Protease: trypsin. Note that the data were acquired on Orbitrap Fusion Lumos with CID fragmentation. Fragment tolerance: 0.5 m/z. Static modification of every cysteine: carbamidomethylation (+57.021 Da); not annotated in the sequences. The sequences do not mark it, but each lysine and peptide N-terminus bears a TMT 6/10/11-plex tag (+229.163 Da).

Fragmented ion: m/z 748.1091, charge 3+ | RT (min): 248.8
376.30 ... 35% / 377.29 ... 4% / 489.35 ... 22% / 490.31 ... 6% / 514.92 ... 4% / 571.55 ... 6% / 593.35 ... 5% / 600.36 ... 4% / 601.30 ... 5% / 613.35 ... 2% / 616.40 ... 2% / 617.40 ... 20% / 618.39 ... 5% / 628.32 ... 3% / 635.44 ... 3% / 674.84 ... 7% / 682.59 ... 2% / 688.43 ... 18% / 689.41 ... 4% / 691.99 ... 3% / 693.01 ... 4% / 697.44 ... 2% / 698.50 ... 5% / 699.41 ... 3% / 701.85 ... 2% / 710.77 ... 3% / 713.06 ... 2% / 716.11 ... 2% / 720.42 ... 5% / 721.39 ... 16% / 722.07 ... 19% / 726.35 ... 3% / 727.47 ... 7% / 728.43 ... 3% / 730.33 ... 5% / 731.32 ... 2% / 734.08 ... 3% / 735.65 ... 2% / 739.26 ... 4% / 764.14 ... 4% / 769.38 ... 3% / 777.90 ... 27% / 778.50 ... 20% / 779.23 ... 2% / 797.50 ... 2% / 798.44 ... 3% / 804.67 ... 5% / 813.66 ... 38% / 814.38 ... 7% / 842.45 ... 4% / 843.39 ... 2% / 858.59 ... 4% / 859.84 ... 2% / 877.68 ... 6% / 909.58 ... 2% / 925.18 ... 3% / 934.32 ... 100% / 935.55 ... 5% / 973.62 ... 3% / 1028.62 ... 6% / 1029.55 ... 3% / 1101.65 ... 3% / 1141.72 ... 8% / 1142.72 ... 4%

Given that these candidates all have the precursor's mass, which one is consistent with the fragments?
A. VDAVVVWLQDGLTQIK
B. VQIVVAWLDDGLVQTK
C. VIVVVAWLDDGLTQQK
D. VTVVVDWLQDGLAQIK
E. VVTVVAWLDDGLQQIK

Answer: D
Compare the matched b and y ions: 6 for A, 1 for B, 2 for C, 12 for D and 7 for E.

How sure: very strong, 99%
Peak identities: 376.30 -> y1 | 377.29 -> y1 13C | 489.35 -> y2 | 490.31 -> y2 13C | 617.40 -> y3 | 618.39 -> y3 13C | 628.32 -> b4 | 688.43 -> y4 | 689.41 -> y4 13C | 721.39 -> b11^2 | 727.47 -> b5 | 728.43 -> b5 13C | 777.90 -> b12^2 | 813.66 -> b13^2 | 842.45 -> b6 | 843.39 -> b6 13C | 858.59 -> y6 | 934.32 -> b15^2 | 973.62 -> y7 | 1028.62 -> b7 | 1029.55 -> b7 13C | 1101.65 -> y8 | 1141.72 -> b8 | 1142.72 -> b8 13C